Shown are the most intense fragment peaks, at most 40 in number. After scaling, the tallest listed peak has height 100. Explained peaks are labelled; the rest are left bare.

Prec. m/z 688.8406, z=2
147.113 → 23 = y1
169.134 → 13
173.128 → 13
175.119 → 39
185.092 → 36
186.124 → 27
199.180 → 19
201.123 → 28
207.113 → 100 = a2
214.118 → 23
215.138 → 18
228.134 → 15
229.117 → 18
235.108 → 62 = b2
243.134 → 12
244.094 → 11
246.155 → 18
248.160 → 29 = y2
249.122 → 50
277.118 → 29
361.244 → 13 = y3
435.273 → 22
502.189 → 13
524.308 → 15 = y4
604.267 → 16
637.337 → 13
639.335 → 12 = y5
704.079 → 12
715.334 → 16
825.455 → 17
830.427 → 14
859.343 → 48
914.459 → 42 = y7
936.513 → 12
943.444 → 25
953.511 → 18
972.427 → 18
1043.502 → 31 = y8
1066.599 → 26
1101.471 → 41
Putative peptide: AYVEFQDYITK - firm
Chemical formula: C65H93N13O20; Calculated monoisotopic mass: 1375.6660 Da; Share of listed intensity explained: 32%; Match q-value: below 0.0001; From protein: Nuclear receptor subfamily 2 group C member 1 (NR2C1, P13056); Observed mass: 1375.667 Da

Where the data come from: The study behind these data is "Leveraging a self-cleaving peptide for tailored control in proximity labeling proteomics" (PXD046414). Sample source (organism): Homo sapiens. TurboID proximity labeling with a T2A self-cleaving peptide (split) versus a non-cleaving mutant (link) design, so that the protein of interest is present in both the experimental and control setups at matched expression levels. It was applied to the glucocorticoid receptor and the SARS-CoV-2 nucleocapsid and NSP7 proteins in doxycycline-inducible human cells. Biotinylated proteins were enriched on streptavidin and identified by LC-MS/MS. Experimental condition: material: cells; extract: streptavidin pull-down of biotinylated proteins. Proteins were digested with trypsin. The instrument was Q Exactive HF. Note that fragments of known charge are reported as if singly charged.